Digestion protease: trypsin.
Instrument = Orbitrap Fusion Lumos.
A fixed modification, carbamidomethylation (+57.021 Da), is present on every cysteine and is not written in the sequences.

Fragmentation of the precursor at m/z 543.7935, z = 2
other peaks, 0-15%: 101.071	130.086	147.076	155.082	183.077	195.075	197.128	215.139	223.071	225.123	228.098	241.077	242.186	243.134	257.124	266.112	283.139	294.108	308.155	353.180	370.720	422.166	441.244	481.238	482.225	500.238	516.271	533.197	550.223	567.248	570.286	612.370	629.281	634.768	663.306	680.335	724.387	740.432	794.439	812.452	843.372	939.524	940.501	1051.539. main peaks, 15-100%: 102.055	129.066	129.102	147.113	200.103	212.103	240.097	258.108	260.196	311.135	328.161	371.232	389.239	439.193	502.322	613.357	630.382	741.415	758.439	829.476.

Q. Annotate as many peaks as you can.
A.
| m/z | ion |
|---|---|
| 829.476 | y7 |
| 240.097 | b2-H2O |
| 311.135 | b3-H2O |
| 260.196 | y2 |
| 630.382 | y5 |
| 502.322 | y4 |
| 147.113 | y1 |
| 389.239 | y3 |
| 741.415 | y6-NH3 |
| 371.232 | y3-H2O |
| 328.161 | internal QAQ |
| 758.439 | y6 |
| 613.357 | y5-NH3 |
| 200.103 | internal QA |
| 102.055 | a1 |
| 439.193 | b4-H2O |
| 129.102 | y1-H2O |
| 258.108 | b2 |
| 130.086 | y1-NH3 |
| 567.248 | b5-H2O |
| 812.452 | y7-NH3 |
| 612.370 | y5-H2O |
| 939.524 | y8-H2O |
| 680.335 | b6-H2O |
| 215.139 | internal IE-CO |
| 243.134 | internal IE |
| 101.071 | immonium Q |
| 940.501 | y8-NH3 |
| 257.124 | internal QQ |
| 441.244 | internal AQQI |
| 740.432 | y6-H2O |
| 370.720 | y6-H2O^2+ |
| 225.123 | internal IE-H2O |
| 242.186 | y2-H2O |

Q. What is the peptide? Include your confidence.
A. EQAQQIELK
Confidence: very high, 99%
Could also be: n/a

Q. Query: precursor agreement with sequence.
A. By calculation the m/z is 543.7931, which means an error of +0.7 ppm.